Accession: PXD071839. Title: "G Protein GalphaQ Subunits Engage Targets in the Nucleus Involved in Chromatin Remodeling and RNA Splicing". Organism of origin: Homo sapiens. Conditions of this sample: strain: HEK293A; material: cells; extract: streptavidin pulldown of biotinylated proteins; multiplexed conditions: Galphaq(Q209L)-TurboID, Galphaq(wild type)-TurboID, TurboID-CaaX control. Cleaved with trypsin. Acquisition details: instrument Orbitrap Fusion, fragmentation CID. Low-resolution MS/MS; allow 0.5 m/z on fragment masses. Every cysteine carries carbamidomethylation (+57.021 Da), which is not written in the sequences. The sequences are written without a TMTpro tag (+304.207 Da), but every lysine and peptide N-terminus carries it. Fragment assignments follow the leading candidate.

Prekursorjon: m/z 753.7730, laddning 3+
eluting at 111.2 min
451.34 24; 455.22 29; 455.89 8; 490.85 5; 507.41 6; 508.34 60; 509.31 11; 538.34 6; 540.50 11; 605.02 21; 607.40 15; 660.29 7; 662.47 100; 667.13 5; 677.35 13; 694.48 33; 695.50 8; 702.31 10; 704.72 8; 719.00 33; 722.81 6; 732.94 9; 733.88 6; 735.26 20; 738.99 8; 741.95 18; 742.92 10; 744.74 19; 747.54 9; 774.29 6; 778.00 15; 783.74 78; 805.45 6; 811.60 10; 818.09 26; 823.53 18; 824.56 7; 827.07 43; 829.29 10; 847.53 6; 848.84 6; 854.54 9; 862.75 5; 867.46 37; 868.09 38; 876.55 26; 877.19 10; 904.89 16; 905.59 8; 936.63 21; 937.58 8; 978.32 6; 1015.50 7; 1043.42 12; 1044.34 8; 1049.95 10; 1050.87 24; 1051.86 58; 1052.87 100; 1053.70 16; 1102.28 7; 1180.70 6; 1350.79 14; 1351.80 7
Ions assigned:
| m/z | ion |
|---|---|
| 451.34 | y1 |
| 508.34 | y2 |
| 607.40 | y3 |
| 694.48 | y4 |
| 823.53 | y5 |
| 936.63 | y6 |
| 1180.70 | y8 |
| 1350.79 | y10 |
| 455.22 | b3 2+ |
| 490.85 | b4 2+ |
| 540.50 | b5 2+ |
| 605.02 | b6 2+ |
| 662.47 | b7 2+ |
| 719.00 | b8 2+ |
| 783.74 | b9 2+ |
| 827.07 | b10 2+ |
| 876.55 | b11 2+ |
| 904.89 | b12 2+ |
| 805.45 | y5-H2O |
| 818.09 | b10-H2O 2+ |
| 867.46 | b11-H2O 2+ |
| 509.31 | y2 iso1 |
| 695.50 | y4 iso1 |
| 824.56 | y5 iso1 |
| 937.58 | y6 iso1 |
| 1351.80 | y10 iso1 |
Hits:
  GKDAVEDLESVGK	very strong
Elemental formula: C80[13C]21H170N18[15N]6O32
Precursor error: +1.4 ppm
Bonds covered: 10 of 12
Protein: Dermcidin (DCD, P81605)
Position in protein: 84-96
Taxon: Homo sapiens
Measured neutral mass: 2258.297 Da
Cleavage: one end was not made by the enzyme
Residues whose order the peaks leave open: G1-D3